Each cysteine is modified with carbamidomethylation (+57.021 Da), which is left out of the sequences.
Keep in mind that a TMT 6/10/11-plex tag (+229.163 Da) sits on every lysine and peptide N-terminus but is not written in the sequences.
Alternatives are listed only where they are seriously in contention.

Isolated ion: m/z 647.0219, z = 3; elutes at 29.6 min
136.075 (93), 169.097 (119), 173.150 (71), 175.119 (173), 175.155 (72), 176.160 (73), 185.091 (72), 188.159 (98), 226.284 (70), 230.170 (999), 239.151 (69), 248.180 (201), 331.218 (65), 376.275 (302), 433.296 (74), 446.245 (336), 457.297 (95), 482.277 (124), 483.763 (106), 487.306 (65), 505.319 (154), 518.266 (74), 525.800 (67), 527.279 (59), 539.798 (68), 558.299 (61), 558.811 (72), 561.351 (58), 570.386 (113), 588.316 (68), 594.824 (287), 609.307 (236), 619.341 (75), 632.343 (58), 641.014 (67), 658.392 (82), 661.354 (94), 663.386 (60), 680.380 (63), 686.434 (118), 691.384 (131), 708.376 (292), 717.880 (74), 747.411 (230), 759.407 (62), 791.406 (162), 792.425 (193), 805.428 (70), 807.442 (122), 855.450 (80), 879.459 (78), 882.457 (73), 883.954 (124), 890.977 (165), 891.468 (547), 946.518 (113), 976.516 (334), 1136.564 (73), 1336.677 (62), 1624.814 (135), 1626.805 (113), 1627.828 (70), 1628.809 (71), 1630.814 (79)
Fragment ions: [(136.075, "imm Y"), (230.170, "whole tag"), (331.218, "b1"), (376.275, "y1"), (446.245, "b2"), (482.277, "b6^2+"), (487.306, "y2-H2O"), (505.319, "y2"), (558.299, "y8-NH3^2+"), (609.307, "b3"), (641.014, "precursor-H2O^3+"), (680.380, "a4"), (691.384, "y4"), (708.376, "b4"), (717.880, "b11^2+"), (747.411, "y11^2+"), (792.425, "y5"), (807.442, "b5"), (879.459, "y6"), (946.518, "b6-NH3"), (976.516, "y7")]
Matches:
- TDYVVRPSTGEEK [0.99]
PTMs: only the fixed ones | Formula: C79[13C]8H141N19[15N]2O28 | Calculated mass: 1938.0464 Da | Precursor error: -1.3 ppm | Explained intensity: 48% | Cleavages seen: 11 of 12 | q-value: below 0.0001 | Measured neutral mass: 1938.044 Da

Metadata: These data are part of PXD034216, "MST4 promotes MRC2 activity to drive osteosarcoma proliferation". The sample under study is from Homo sapiens. Conditions of this sample: strain: SaOS-2; material: osteosarcoma cells; tmt mix: MST4 overexpression and empty vector control, three replicates each. Digestion was done with trypsin. Run on Orbitrap Fusion, fragmented with HCD.